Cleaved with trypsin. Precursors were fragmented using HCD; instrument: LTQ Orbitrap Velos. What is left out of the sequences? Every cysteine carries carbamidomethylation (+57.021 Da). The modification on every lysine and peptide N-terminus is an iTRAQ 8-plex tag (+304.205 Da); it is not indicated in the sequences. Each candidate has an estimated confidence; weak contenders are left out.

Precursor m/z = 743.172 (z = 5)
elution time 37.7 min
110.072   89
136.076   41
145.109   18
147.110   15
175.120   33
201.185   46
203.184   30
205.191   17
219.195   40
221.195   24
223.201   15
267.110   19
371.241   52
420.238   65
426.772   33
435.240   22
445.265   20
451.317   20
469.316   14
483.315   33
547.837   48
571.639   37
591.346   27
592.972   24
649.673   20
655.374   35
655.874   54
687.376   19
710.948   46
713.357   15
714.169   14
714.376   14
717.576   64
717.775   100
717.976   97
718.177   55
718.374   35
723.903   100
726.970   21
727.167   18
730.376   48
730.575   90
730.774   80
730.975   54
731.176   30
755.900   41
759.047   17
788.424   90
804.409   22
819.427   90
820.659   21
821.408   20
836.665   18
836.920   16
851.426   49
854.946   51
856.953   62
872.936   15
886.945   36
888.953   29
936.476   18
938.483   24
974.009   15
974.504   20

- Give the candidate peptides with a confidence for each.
  1. DKLESEM[+15.9949]EDAYHEHQANLLRQDLM[+15.9949]R | 0.99

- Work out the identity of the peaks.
  imm H = 110.072 | imm Y = 136.076 | y1 = 175.120 | y3-64 = 371.241 | b1 = 420.238 | b2(2+) = 426.772 | y3 = 435.240 | b3(2+) = 483.315 | b4(2+) = 547.837 | b5(2+) = 591.346 | y14(3+) = 592.972 | y11-64(2+) = 655.374 | b6(2+) = 655.874 | y11(2+) = 687.376 | y12-64(2+) = 723.903 | precursor-64(5+) = 730.376 | precursor-64(5+)+i = 730.575 | precursor-64(5+)+2i = 730.774 | precursor-64(5+)+3i = 730.975 | y12(2+) = 755.900 | b9(2+) = 851.426 | y14-64(2+) = 856.953 | b10(2+) = 886.945 | y14(2+) = 888.953

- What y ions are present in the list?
  y1, y3, y11, y12 and y14.

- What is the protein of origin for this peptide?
  Splicing factor proline and glutamine rich (Sfpq, A0ABZ3NND6, Rattus norvegicus), residues 530 to 554; it is shared, with other genes numbering 1.

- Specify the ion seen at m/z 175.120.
  The peak at m/z 175.120 belongs to y1, i.e. the last residue (R), charge 1+.

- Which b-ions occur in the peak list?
  b1, b2, b3, b4, b5, b6, b9 and b10.